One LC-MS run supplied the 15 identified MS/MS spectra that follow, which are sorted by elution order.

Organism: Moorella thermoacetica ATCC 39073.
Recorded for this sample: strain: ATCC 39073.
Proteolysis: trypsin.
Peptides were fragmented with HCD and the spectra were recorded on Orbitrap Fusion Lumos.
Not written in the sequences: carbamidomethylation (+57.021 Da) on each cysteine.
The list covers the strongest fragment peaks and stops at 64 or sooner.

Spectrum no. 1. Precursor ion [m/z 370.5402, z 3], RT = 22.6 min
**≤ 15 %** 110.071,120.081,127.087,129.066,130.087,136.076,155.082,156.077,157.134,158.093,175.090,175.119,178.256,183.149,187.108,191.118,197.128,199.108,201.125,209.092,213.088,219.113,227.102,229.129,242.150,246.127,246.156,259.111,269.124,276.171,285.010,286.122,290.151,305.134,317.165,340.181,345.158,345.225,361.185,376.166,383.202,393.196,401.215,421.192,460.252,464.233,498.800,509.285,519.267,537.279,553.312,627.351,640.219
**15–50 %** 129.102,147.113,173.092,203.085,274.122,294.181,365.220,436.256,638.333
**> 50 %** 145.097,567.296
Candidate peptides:
1) ERPPGLDVAR [90%]
Explained peaks: 158.093 = y1-NH3 | 175.119 = y1 | 229.129 = y2-NH3 | 246.156 = y2 | 269.124 = b2-NH3 | 345.225 = y3 | 383.202 = b3 | 460.252 = y4 | 509.285 = a5 | 519.267 = b5-H2O | 537.279 = b5
Likely interfering peptide: TAMAAFK [z=2] - 147.113 = y1 | 173.092 = b2 | 294.181 = y2 | 365.220 = y3 | 436.256 = y4 | 567.296 = y5 | 638.333 = y6

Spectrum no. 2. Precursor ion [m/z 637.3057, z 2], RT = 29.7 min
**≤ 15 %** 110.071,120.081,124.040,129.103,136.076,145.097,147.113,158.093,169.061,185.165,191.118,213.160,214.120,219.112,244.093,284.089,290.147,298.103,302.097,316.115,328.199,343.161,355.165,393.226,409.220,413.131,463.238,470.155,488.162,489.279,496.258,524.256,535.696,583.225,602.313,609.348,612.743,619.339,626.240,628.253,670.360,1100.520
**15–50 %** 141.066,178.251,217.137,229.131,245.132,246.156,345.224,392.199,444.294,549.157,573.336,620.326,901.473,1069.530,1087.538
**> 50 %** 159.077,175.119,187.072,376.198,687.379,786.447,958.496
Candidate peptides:
1) GEEGDVNEVVAR [99%]
Explained peaks: 158.093 = y1-NH3 | 159.077 = a2 | 169.061 = b2-H2O | 175.119 = y1 | 187.072 = b2 | 214.120 = VN internal | 229.131 = y2-NH3 | 244.093 = NE internal | 246.156 = y2 | 284.089 = EGD-H2O internal | 298.103 = b3-H2O | 302.097 = EGD internal | 316.115 = b3 | 328.199 = y3-NH3 | 343.161 = VNE internal | 345.224 = y3 | 444.294 = y4 | 470.155 = b5-H2O | 488.162 = b5 | 573.336 = y5 | 687.379 = y6 | 786.447 = y7 | 901.473 = y8 | 958.496 = y9 | 1069.530 = y10-H2O | 1087.538 = y10

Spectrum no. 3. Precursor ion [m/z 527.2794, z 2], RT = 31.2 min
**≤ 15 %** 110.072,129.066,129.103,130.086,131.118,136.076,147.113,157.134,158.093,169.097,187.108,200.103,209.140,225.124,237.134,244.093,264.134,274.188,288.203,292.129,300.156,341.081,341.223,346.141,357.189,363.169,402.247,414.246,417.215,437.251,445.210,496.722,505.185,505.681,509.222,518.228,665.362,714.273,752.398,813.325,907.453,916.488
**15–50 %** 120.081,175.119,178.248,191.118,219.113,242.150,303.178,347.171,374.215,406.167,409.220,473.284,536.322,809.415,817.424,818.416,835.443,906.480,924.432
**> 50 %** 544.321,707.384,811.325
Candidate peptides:
1) FAQYAVAGAR [99%]
Explained peaks: 120.081 = immonium F | 129.066 = AG internal | 136.076 = immonium Y | 158.093 = y1-NH3 | 175.119 = y1 | 191.118 = a2 | 200.103 = AQ internal | 219.113 = b2 | 242.150 = AVA internal | 264.134 = QY-CO internal | 292.129 = QY internal | 303.178 = y3 | 347.171 = b3 | 357.189 = y4-NH3 | 363.169 = AQY internal | 374.215 = y4 | 473.284 = y5 | 544.321 = y6 | 707.384 = y7 | 818.416 = y8-NH3 | 835.443 = y8 | 906.480 = y9

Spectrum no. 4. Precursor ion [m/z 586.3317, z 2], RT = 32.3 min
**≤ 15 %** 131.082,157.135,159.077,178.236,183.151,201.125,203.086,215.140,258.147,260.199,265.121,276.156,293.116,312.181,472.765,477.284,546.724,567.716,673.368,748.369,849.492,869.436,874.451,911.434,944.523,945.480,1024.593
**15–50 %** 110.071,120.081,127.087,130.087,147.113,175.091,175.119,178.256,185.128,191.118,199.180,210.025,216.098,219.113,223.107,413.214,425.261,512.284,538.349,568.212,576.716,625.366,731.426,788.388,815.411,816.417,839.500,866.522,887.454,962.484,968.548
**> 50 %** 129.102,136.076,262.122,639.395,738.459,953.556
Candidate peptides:
1) FASQVTIIHR [99%]
Explained peaks: 110.071 = immonium H | 120.081 = immonium F | 175.119 = y1 | 191.118 = a2 | 219.113 = b2 | 312.181 = y2 | 425.261 = y3 | 477.284 = y8 2+ | 538.349 = y4 | 639.395 = y5 | 738.459 = y6 | 849.492 = y7-NH3 | 866.522 = y7 | 953.556 = y8 | 1024.593 = y9

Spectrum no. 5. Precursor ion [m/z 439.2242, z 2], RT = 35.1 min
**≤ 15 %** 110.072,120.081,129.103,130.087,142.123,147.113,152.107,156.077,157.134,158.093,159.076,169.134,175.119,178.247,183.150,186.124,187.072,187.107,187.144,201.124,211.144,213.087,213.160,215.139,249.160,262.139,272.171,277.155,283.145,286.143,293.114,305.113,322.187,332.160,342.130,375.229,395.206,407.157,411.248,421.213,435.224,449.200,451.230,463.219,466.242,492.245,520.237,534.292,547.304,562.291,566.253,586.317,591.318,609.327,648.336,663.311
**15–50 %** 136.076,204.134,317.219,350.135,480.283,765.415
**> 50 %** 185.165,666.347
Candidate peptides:
1) LTPDEFR [90%]
Explained peaks: 120.081 = immonium F | 158.093 = y1-NH3 | 175.119 = y1 | 187.144 = a2 | 215.139 = b2 | 322.187 = y2 | 332.160 = y5 2+ | 451.230 = y3 | 566.253 = y4 | 663.311 = y5

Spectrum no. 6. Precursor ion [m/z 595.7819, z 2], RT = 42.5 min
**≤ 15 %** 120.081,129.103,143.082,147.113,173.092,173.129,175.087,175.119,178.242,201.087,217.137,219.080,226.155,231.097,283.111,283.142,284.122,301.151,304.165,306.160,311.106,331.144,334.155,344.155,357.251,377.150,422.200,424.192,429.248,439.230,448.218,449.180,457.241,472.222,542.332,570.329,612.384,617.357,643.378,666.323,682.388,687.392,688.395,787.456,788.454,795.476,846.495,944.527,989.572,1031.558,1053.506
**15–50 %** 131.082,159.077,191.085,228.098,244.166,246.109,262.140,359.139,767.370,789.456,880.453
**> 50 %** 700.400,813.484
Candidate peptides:
1) M[Oxidation]YITVNYDR [90%]
Explained peaks: 175.119 = y1 | 283.111 = a2 | 311.106 = b2 | 424.192 = b3 | 666.323 = y5 | 767.370 = y6 | 880.453 = y7

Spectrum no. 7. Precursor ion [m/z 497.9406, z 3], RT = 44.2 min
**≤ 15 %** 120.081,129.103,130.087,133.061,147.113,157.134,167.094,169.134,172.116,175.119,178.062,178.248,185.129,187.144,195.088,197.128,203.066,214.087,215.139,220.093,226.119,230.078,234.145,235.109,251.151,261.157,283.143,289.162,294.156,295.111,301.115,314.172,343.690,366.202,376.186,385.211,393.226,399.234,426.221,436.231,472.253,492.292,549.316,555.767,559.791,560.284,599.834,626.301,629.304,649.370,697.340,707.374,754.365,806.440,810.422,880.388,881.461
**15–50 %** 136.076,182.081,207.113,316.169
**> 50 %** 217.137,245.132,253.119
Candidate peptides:
1) GHVAALHVFEGLNK [90%]
Explained peaks: 120.081 = immonium F | 129.103 = y1-H2O | 130.087 = y1-NH3 | 147.113 = y1 | 167.094 = a2 | 195.088 = b2 | 261.157 = y2 | 294.156 = b3 | 343.690 = b7 2+ | 393.226 = b8 2+ | 436.231 = b5 | 472.253 = y8 2+ | 549.316 = b6 | 559.791 = b11 2+ | 599.834 = y11 2+ | 649.370 = y12 2+ | 707.374 = y6 | 806.440 = y7

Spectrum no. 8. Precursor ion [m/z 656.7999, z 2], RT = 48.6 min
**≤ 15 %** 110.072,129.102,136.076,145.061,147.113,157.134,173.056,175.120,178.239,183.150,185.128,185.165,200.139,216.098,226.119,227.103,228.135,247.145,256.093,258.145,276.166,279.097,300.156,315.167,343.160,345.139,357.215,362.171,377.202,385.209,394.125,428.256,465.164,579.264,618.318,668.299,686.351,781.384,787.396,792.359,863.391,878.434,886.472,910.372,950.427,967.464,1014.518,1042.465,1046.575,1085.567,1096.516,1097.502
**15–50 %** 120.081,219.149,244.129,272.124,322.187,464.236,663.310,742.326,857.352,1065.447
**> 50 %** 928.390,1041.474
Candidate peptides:
1) DGVIADYDSTEK [99%]
Explained peaks: 129.102 = y1-H2O | 136.076 = immonium Y | 145.061 = a2 | 147.113 = y1 | 157.134 = IA-CO internal | 173.056 = b2 | 185.128 = IA internal | 244.129 = a3 | 258.145 = y2-H2O | 272.124 = b3 | 279.097 = DY internal | 300.156 = IAD internal | 357.215 = a4 | 377.202 = y3 | 385.209 = b4 | 394.125 = DYD internal | 464.236 = y4 | 465.164 = ADYD internal | 579.264 = y5 | 742.326 = y6 | 857.352 = y7 | 910.372 = y8-H2O | 928.390 = y8 | 1041.474 = y9
Likely interfering peptide: FVDSAEPEDFR [z=2] - 175.120 = y1 | 247.145 = b2 | 322.187 = y2 | 362.171 = b3 | 663.310 = y5 | 863.391 = y7 | 950.427 = y8 | 1065.447 = y9

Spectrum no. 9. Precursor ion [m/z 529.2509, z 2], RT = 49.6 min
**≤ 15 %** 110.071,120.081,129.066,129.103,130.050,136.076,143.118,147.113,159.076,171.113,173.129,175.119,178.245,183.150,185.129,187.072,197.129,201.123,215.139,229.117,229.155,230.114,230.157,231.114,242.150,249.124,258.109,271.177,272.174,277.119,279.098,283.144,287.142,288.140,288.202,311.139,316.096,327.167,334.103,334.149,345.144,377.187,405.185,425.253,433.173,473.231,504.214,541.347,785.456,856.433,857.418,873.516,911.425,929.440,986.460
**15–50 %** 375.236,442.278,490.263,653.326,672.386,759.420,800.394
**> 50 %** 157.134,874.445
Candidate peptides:
1) AGEFYDSIR [99%]
Explained peaks: 120.081 = immonium F | 129.066 = b2 | 136.076 = immonium Y | 175.119 = y1 | 230.114 = a3 | 258.109 = b3 | 271.177 = y2-NH3 | 288.202 = y2 | 327.167 = y5 2+ | 375.236 = y3 | 490.263 = y4 | 653.326 = y5 | 800.394 = y6 | 911.425 = y7-H2O | 929.440 = y7 | 986.460 = y8
Likely interfering peptide: AIDSMVPIGR [z=2] - 185.129 = b2 | 442.278 = y4 | 541.347 = y5 | 672.386 = y6 | 759.420 = y7 | 874.445 = y8

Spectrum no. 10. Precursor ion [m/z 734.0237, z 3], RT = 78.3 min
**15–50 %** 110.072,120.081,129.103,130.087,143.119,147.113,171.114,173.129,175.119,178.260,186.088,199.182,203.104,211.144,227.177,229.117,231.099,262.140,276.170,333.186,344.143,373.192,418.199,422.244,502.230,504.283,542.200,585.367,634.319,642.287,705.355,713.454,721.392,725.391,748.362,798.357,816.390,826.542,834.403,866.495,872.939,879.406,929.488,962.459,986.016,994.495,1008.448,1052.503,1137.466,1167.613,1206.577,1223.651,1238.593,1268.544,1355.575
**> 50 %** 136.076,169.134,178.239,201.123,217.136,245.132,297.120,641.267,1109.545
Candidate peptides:
1) TPWFEHPVPFQEAAETGTR [99%]
Explained peaks: 110.072 = immonium H | 120.081 = immonium F | 171.114 = a2 | 175.119 = y1 | 276.170 = y2 | 333.186 = y3 | 502.230 = PFQE internal | 634.319 = y6 | 705.355 = y7 | 748.362 = b12 2+ | 798.357 = b6 | 816.390 = y8-H2O | 834.403 = y8 | 962.459 = y9 | 994.495 = b8 | 1206.577 = y11 | 1238.593 = b10

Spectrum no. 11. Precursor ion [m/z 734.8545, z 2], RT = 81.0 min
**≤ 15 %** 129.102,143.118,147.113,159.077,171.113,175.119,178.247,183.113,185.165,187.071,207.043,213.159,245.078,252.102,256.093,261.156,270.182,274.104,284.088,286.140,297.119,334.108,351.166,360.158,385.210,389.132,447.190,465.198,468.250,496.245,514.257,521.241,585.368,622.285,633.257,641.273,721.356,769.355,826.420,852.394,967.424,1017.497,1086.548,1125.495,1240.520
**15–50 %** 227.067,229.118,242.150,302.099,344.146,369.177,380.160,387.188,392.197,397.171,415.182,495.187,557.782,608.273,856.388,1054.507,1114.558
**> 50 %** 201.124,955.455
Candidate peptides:
1) EDGLVVSFTEMNK [99%]
Explained peaks: 129.102 = y1-H2O | 147.113 = y1 | 227.067 = b2-H2O | 245.078 = b2 | 261.156 = y2 | 270.182 = GLV internal | 274.104 = a3 | 284.088 = b3-H2O | 286.140 = DGL internal | 302.099 = b3 | 385.210 = DGLV internal | 387.188 = a4 | 392.197 = y3 | 397.171 = b4-H2O | 415.182 = b4 | 465.198 = SFTE internal | 496.245 = b5-H2O | 521.241 = y4 | 622.285 = y5 | 769.355 = y6 | 856.388 = y7 | 955.455 = y8

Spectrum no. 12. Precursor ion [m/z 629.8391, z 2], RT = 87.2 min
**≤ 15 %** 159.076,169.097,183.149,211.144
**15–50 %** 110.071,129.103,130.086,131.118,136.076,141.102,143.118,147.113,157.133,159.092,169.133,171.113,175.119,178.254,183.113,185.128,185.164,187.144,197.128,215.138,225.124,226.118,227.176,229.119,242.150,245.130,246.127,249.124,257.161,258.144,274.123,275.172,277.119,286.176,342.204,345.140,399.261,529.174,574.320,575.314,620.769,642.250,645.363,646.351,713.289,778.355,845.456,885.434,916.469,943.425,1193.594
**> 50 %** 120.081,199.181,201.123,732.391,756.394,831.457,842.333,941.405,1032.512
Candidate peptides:
1) LIFEPFYTTK [90%]
Explained peaks: 120.081 = immonium F | 129.103 = y1-H2O | 130.086 = y1-NH3 | 136.076 = immonium Y | 147.113 = y1 | 199.181 = a2 | 227.176 = b2 | 756.394 = y6 | 885.434 = y7 | 1032.512 = y8
Likely interfering peptide: M[Oxidation]HEDIAEVLVSAADIQK [z=3] - 275.172 = y2 | 529.174 = b4 | 574.320 = y5 | 713.289 = b6 | 732.391 = y7 | 831.457 = y8 | 842.333 = b7 | 941.405 = b8

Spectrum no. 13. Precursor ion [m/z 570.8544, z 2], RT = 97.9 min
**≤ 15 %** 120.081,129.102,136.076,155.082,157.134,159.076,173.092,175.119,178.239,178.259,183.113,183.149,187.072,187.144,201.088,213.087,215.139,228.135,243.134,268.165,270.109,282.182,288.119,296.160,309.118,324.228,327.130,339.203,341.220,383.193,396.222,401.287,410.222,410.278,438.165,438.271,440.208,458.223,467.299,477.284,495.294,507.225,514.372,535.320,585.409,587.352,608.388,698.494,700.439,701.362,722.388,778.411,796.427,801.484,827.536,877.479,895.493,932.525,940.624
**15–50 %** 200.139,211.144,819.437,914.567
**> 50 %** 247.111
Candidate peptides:
1) EALELAIILR [90%]
Explained peaks: 173.092 = a2 | 175.119 = y1 | 201.088 = b2 | 296.160 = b3-H2O | 401.287 = y3 | 514.372 = y4 | 585.409 = y5 | 698.494 = y6 | 827.536 = y7 | 940.624 = y8

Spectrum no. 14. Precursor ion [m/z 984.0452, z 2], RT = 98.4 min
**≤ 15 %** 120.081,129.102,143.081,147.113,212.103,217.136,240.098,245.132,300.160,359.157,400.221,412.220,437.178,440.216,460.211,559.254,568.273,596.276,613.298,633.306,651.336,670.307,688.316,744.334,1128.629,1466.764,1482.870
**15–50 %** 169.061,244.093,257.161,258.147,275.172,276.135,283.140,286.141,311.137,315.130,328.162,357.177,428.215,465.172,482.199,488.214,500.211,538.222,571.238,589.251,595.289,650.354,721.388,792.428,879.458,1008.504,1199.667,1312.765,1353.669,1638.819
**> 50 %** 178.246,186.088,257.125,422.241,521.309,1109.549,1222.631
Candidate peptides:
1) AANDLGIIAGVTTNPSLIAR [90%]
Explained peaks: 143.081 = b2 | 240.098 = b3-NH3 | 257.125 = b3 | 879.458 = b10-NH3 | 1128.629 = y11 | 1199.667 = y12 | 1312.765 = y13 | 1482.870 = y15
Likely interfering peptide: GQAAGDLMITESAAEVFQK [z=2] - 147.113 = y1 | 186.088 = b2 | 275.172 = y2 | 328.162 = b4 | 422.241 = y3 | 500.211 = b6 | 521.309 = y4 | 613.298 = b7 | 650.354 = y5 | 721.388 = y6 | 744.334 = b8 | 792.428 = y7 | 1008.504 = y9 | 1109.549 = y10 | 1222.631 = y11 | 1353.669 = y12 | 1466.764 = y13

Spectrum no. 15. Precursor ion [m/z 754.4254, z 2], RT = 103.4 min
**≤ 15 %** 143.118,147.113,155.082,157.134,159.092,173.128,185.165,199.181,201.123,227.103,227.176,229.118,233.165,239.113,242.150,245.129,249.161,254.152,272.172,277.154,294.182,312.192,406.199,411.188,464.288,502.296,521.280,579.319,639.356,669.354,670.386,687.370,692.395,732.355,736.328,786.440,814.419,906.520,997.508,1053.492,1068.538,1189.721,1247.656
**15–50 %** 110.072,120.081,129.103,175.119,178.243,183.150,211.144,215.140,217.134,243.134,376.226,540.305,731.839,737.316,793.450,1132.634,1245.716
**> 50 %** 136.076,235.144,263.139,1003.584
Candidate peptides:
1) VYLEPLTLDFVAK [99%]
Explained peaks: 120.081 = immonium F | 129.103 = y1-H2O | 136.076 = immonium Y | 147.113 = y1 | 183.150 = PL-CO internal | 201.123 = y2-NH3 | 211.144 = PL internal | 215.140 = LT internal | 227.103 = EP internal | 229.118 = LD internal | 235.144 = a2 | 243.134 = LE internal | 245.129 = b2-H2O | 249.161 = YL-CO internal | 263.139 = b2 | 277.154 = YL internal | 294.182 = PLT-H2O internal | 312.192 = PLT internal | 376.226 = b3 | 406.199 = YLE internal | 464.288 = y4 | 502.296 = y9 2+ | 540.305 = PLTLD internal | 579.319 = y5 | 687.370 = PLTLDF internal | 692.395 = y6 | 793.450 = y7 | 906.520 = y8 | 1003.584 = y9 | 1132.634 = y10 | 1245.716 = y11